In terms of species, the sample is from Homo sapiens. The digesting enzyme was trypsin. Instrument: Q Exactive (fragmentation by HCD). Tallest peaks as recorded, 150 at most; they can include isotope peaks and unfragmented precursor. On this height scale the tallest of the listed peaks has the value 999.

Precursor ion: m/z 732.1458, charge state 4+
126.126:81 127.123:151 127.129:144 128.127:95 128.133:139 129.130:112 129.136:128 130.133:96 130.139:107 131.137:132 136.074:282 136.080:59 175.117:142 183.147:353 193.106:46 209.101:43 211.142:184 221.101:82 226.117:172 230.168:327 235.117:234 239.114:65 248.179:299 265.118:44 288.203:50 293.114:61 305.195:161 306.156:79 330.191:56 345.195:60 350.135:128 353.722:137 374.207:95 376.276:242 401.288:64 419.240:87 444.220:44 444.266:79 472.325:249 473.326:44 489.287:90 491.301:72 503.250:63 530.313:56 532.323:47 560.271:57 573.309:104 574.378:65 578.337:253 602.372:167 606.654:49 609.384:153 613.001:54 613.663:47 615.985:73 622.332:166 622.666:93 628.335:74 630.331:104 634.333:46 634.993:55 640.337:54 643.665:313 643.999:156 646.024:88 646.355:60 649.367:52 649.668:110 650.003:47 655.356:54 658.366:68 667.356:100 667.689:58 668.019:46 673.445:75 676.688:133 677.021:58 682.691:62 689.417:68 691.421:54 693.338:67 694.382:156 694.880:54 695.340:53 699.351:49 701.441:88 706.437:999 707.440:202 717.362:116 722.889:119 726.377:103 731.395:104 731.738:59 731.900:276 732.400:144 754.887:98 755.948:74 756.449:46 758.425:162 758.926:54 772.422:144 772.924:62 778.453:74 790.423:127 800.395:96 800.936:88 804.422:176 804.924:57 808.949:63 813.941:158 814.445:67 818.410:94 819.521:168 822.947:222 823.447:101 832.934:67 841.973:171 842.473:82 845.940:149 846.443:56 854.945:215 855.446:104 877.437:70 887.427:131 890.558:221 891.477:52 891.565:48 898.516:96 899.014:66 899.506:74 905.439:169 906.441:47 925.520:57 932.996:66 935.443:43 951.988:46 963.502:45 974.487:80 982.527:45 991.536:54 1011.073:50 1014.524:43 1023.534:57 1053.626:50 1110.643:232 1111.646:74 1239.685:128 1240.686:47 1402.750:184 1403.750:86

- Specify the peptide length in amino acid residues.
  The peptide is 21 residues long.

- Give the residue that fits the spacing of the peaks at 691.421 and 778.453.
  The match is serine (S): gap 87.032, residue mass 87.032.

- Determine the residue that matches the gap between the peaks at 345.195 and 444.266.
  The gap is 99.071, which matches valine (V), residue mass 99.068.

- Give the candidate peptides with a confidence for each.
  [+229.1629]-DVEGSTSPQIGDK[+229.1629]VEFSISDK[+229.1629]
Chance of being right: 99%

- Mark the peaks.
  reporter ion = 126.126; reporter ion = 127.123; reporter ion = 127.129; reporter ion = 128.127; reporter ion = 128.133; reporter ion = 129.130; reporter ion = 129.136; reporter ion = 130.133; reporter ion = 130.139; reporter ion = 131.137; tag ion = 230.168; b1 = 345.195; y1 = 376.276; b2 = 444.266; y2 = 491.301; b3 = 573.309; y3 = 578.337; b4 = 630.331; y4 = 691.421; b5-H2O = 699.351; b5 = 717.362; y9++ = 755.948; y9++ M+1 = 756.449; y5 = 778.453; b6-H2O = 800.395; b6 = 818.410; y11++ = 841.973; y11++ M+1 = 842.473; b7-H2O = 887.427; y12++ = 898.516; y12++ M+1 = 899.014; b7 = 905.439; b7 M+1 = 906.441; y6 = 925.520; y14++ = 1011.073

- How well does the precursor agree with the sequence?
  Error -1.6 ppm vs. calculated m/z 732.1470.

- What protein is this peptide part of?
  Cold shock domain-containing protein E1 (CSDE1, O75534), residues 476 to 496.

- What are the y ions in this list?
  y1, y2, y3, y4, y5, y6, y9, y11, y12 and y14.